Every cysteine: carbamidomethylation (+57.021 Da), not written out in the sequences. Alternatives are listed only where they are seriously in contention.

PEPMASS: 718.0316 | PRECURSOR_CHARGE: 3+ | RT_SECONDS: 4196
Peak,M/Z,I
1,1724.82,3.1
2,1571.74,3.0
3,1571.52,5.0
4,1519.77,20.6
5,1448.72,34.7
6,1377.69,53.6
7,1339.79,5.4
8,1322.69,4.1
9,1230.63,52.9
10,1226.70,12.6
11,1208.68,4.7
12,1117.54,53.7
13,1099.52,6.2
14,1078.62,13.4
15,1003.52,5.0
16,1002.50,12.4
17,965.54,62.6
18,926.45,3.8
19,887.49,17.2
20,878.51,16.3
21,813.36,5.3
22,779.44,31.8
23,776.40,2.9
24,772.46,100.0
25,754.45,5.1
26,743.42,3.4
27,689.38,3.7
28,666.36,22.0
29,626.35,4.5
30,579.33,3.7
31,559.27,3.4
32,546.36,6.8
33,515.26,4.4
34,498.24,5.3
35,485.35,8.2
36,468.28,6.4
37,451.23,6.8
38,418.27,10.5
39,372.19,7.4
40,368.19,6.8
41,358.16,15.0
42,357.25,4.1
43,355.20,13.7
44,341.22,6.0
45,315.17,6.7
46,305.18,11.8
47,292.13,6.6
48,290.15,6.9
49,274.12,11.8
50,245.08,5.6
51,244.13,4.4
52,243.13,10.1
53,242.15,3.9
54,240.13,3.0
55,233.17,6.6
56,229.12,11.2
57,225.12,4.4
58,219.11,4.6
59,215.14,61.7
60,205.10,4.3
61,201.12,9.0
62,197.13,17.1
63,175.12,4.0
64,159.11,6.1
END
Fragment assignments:
| m/z | ion |
|---|---|
| 305.18 | y3 |
| 418.27 | y4 |
| 546.36 | y5 |
| 772.46 | y7 |
| 887.49 | y8 |
| 1117.54 | y10 |
| 559.27 | y10 2+ |
| 1230.63 | y11 |
| 1377.69 | y12 |
| 1448.72 | y13 |
| 1519.77 | y14 |
| 243.13 | b2 |
| 201.12 | y4-NH3 2+ |
| 754.45 | y7-H2O |
| 1099.52 | y10-H2O |
| 1003.52 | y19-NH3 2+ |
| 225.12 | b2-H2O |
| 372.19 | b3-H2O |
| 215.14 | a2 |
| 205.10 | internal FG |
| 219.11 | internal AF |
| 242.15 | internal VAA |
| 244.13 | internal GSV |
| 274.12 | internal FGS-H2O |
| 290.15 | internal AAF |
| 292.13 | internal FGS |
| 315.17 | internal GSVA |
| 355.20 | internal PEK |
| 468.28 | internal PEKI |
| 626.35 | internal PEKIGT |
Ranked matches:
1. EIFGSVAAFLDDDPEKIGTK (99%)
Calculated mass: 2151.0736 Da
Precursor mass error: -0.3 ppm
Neutral mass: 2151.073 Da
Residues the ladder does not order: E1-I2, F3-V6, P14-E15, G18-K20
Probable co-eluting peptide: IDEISVLSSGFIR (2+, m/z 718.39): y1 175.12, b2 229.12, b3 358.16, y5 579.33, y6 666.36, y7 779.44, y8 878.51, y9 965.54, y10 1078.62, y12 1322.69

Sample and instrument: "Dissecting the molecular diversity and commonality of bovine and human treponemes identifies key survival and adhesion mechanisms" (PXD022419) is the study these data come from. Experimental condition: organism: Treponema phagedenis; material: cell pellet. Proteins were digested with trypsin. Measured on Q Exactive.